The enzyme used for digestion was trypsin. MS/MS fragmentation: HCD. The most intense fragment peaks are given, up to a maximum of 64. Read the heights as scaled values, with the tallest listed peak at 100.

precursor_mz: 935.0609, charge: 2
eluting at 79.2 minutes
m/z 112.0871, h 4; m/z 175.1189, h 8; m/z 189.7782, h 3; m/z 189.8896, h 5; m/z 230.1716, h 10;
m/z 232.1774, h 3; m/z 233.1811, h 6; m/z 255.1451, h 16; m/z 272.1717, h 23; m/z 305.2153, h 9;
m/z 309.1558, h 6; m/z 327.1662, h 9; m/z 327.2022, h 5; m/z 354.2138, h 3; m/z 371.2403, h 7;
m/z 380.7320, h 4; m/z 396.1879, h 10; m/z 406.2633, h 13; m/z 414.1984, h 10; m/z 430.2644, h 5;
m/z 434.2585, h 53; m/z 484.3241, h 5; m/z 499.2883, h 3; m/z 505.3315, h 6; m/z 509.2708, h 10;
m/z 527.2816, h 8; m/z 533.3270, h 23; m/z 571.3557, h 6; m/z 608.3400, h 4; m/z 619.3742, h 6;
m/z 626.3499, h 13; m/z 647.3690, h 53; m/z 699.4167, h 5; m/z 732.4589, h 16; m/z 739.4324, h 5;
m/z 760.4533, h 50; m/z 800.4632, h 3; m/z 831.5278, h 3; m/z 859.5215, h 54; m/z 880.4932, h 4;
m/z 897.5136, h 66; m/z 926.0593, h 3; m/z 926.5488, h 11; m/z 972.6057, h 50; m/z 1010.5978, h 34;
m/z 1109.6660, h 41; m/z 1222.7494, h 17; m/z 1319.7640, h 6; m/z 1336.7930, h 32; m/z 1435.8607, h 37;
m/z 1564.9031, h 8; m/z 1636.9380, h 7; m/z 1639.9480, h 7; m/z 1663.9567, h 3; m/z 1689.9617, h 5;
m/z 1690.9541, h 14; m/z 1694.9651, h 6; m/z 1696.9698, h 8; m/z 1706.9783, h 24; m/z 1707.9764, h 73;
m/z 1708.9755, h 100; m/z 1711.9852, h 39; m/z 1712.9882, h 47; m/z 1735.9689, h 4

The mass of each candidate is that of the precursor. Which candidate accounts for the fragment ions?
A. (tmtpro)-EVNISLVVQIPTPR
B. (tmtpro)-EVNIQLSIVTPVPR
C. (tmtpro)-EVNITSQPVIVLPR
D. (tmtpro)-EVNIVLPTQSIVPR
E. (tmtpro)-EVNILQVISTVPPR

D, sequence (tmtpro)-EVNIVLPTQSIVPR. Matching b and y ions: 10 for A, 11 for B, 11 for C, 19 for D and 10 for E.

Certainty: very high, 99%
Ion assignments: 112.0871 is imm R-17 | 175.1189 is y1 | 255.1451 is y2-17 | 272.1717 is y2 | 305.2153 is cleaved tag | 309.1558 is int. PTQ-18 | 327.1662 is int. PTQ | 327.2022 is int. VNI | 354.2138 is y3-17 | 371.2403 is y3 | 406.2633 is a1 | 414.1984 is int. PTQS | 434.2585 is b1 | 484.3241 is y4 | 505.3315 is a2 | 527.2816 is int. PTQSI | 533.3270 is b2 | 571.3557 is y5 | 619.3742 is a3 | 626.3499 is int. PTQSIV | 647.3690 is b3 | 699.4167 is y6 | 732.4589 is a4 | 760.4533 is b4 | 800.4632 is y7 | 831.5278 is a5 | 859.5215 is b5 | 880.4932 is y8-17 | 897.5136 is y8 | 926.0593 is parent-18^2+ | 926.5488 is parent-17^2+ | 972.6057 is b6 | 1010.5978 is y9 | 1109.6660 is y10 | 1222.7494 is y11 | 1319.7640 is y12-17 | 1336.7930 is y12 | 1435.8607 is y13